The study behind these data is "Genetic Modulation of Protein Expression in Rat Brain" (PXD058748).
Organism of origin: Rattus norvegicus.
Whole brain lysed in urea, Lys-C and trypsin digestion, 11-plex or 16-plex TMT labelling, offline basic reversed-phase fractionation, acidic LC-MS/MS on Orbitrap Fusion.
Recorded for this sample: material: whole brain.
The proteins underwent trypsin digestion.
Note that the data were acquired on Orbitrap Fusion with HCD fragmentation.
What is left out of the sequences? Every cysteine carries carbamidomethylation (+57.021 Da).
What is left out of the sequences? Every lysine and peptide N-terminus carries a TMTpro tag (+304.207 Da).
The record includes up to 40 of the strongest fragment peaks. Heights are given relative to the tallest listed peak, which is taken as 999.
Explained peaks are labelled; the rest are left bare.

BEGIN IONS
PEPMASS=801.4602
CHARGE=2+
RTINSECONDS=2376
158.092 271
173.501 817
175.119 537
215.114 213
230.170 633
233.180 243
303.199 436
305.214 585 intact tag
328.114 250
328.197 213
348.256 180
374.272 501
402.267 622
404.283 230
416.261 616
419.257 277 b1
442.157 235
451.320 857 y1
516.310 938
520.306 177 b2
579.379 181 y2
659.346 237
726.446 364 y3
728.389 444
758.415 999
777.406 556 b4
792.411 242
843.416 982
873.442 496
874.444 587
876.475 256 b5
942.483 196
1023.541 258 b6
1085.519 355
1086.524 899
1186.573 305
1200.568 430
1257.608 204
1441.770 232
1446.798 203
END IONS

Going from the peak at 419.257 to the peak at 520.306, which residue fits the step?
Gap of 101.049 observed, consistent with residue mass 101.048 for threonine (T).

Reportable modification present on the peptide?
No, there is none to report.

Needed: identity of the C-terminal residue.
It is lysine (K).

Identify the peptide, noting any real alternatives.
NTQEVFQK - 99%

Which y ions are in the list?
y1, y2 and y3.

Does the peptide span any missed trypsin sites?
There are none.

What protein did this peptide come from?
Lactosylceramide alpha-2,3-sialyltransferase (St3gal5, Q68G12), residues 83 to 90.